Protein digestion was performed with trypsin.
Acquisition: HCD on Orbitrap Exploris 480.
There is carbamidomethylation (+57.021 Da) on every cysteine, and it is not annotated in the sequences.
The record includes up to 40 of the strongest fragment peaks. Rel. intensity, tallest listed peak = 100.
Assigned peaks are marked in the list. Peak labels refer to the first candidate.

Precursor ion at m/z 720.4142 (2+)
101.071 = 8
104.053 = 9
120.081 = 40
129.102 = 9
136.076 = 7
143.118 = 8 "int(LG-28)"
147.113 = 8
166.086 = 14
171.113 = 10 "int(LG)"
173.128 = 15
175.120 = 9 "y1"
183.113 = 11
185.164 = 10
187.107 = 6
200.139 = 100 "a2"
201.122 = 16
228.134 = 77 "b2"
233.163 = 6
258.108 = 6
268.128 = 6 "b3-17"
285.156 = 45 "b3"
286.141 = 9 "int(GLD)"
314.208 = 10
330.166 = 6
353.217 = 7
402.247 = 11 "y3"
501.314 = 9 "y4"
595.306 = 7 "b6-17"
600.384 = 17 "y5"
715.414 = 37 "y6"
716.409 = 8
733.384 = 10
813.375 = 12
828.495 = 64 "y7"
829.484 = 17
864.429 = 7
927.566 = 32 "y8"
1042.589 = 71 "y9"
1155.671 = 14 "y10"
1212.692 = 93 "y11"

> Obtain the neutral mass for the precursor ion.
Multiplying (m/z − 1.00728) by 2 gives a neutral mass of 1438.814 Da.

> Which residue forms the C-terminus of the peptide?
Residue: arginine (R).

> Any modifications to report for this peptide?
No, nothing to report.

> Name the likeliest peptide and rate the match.
NLGLDVLDVVNLR (99%)

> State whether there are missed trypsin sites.
No site was missed.

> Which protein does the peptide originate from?
Pyridoxine 4-dehydrogenase (pdxI, P25906, Escherichia coli), residues 114 to 126 (not unique: other genes encoding it, 10).

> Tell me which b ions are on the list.
b2 and b3.